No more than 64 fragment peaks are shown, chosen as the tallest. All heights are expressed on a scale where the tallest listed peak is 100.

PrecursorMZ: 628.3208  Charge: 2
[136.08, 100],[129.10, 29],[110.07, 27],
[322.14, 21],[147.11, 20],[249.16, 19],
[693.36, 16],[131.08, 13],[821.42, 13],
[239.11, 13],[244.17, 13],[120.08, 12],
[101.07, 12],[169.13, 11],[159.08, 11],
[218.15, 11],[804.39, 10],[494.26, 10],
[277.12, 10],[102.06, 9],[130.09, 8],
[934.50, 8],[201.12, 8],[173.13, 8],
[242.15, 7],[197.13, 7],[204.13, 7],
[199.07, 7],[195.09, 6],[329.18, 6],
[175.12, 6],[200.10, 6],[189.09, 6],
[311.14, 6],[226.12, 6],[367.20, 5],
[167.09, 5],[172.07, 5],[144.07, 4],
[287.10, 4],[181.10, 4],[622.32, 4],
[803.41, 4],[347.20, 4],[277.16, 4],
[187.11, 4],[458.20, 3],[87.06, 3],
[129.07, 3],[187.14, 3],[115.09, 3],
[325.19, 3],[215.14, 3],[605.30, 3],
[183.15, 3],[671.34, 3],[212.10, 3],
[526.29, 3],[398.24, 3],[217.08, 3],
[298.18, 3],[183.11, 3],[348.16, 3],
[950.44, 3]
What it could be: {"SAYIQAQFEAK": "almost certain"}
Mods: none
Calculated mass: 1254.6245 Da
Precursor error: +2.1 ppm
Backbone bonds with an ion: 9 of 10
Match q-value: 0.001
From protein: Guanine nucleotide-binding protein G(o) subunit alpha (goa-1, P51875)
Taxon: Caenorhabditis elegans
Neutral mass: 1254.627 Da
Peak assignments:
mz,ion
101.07,imm(Q)
102.06,imm(E)
120.08,imm(F)
129.10,y1-H2O
130.09,y1-NH3
131.08,a2
136.08,imm(Y)
147.11,y1
159.08,b2
200.10,internal-QA
201.12,y2-NH3
218.15,y2
242.15,internal-IQ
249.16,internal-YI-CO
277.12,internal-FE
277.16,internal-YI
322.14,b3
329.18,y3-H2O
347.20,y3
348.16,internal-FEA
494.26,y4
605.30,y5-NH3
622.32,y5
693.36,y6
803.41,y7-H2O
804.39,y7-NH3
821.42,y7
934.50,y8

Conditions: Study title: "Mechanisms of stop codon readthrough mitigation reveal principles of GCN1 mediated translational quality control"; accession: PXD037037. The study's record names Caenorhabditis elegans and Homo sapiens. The digesting enzyme was trypsin. The spectra come from Q Exactive HF, and fragmentation was by HCD.